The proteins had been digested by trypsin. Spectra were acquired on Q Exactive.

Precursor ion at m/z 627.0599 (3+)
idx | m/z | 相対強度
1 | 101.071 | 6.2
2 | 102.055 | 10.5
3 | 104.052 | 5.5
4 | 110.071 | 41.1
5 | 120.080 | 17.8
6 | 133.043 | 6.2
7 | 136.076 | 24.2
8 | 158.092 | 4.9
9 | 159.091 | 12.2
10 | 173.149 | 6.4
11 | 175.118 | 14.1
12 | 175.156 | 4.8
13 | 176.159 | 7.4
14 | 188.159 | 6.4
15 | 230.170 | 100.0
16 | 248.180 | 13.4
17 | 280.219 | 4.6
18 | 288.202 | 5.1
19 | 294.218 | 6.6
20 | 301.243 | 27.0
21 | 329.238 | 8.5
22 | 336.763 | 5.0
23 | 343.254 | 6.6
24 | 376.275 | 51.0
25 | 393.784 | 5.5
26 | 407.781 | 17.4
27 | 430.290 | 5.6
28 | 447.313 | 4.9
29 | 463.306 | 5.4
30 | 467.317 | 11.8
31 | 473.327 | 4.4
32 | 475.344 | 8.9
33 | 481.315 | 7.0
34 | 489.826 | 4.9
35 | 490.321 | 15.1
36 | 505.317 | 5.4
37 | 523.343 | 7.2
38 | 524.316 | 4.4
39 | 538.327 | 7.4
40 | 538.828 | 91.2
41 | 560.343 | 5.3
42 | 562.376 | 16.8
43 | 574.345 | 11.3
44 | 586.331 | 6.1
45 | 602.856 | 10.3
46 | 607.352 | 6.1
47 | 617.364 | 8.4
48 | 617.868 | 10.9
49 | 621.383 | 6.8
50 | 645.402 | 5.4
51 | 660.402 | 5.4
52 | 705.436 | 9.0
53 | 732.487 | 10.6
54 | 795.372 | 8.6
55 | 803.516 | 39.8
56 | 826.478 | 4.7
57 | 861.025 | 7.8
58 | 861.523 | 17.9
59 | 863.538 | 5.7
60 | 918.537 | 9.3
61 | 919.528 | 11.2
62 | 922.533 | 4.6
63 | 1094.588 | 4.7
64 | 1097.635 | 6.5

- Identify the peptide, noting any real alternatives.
  (tmt)-K(tmt)LNFN(deam)AGLSVK(tmt) (99%)

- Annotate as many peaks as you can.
  120.08 imm F, 230.17 whole tag, 294.22 b1^2, 376.28 y1, 407.78 b3^2, 475.34 y2, 481.32 b4^2, 538.83 b5^2, 562.38 y3, 574.35 b6^2, 602.86 b7^2, 621.38 precursor-NH3^3, 732.49 y5, 803.52 y6, 918.54 y7

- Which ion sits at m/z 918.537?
  m/z 918.537 is due to y7, that is, the last 7 residues (NAGLSVK), charge 1+.

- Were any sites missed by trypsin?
  1 in total, after K1.

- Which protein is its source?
  Complement component C9 (C9, Q3MHN2), residues 230 to 240.